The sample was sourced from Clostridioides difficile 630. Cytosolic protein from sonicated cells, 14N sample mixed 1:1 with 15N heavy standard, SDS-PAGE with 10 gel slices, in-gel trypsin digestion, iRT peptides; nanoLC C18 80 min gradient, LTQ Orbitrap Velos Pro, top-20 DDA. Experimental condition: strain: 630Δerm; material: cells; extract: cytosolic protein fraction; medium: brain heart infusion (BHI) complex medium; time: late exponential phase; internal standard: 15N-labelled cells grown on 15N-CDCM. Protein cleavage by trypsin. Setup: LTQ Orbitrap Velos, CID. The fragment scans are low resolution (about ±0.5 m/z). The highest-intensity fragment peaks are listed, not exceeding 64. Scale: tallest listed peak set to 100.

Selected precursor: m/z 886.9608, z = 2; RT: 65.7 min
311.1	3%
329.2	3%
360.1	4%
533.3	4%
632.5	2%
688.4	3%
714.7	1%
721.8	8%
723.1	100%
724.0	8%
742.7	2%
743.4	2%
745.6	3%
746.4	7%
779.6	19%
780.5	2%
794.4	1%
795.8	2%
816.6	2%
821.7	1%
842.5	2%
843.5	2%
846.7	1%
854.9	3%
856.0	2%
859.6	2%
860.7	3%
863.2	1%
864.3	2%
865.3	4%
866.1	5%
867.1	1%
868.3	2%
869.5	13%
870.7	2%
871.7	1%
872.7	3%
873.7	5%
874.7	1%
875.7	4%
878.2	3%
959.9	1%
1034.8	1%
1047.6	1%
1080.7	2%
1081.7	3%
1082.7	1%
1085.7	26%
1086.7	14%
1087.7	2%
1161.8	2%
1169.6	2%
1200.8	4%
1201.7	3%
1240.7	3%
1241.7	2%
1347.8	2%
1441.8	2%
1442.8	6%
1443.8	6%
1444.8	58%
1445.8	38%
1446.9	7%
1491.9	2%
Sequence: NTIPFDPN[+0.9840]GALVTSGIR
ID confidence: 95%
Elemental formula: C78H125N21O26; Calculated mass: 1771.9105 Da; Bonds covered: 9 of 16; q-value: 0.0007; Protein: Serine hydroxymethyltransferase (glyA, Q183G0); Residues whose order the peaks leave open: N1-T2, P4-F5, P7-N8, T13-R17
Labelled peaks: {"y14^2": 723.1, "y14": 1444.8, "y14 13C": 1445.8, "y11": 1085.7, "y15^2": 779.6, "y11 13C": 1086.7, "y9": 873.7, "y12": 1200.8, "y5": 533.3, "b3": 329.2, "b6": 688.4, "parent-H2O^2": 878.2, "b12": 1240.7, "y12 13C": 1201.7, "y7": 745.6, "y8": 816.6, "y6": 632.5, "b12 13C": 1241.7, "y9 13C": 874.7}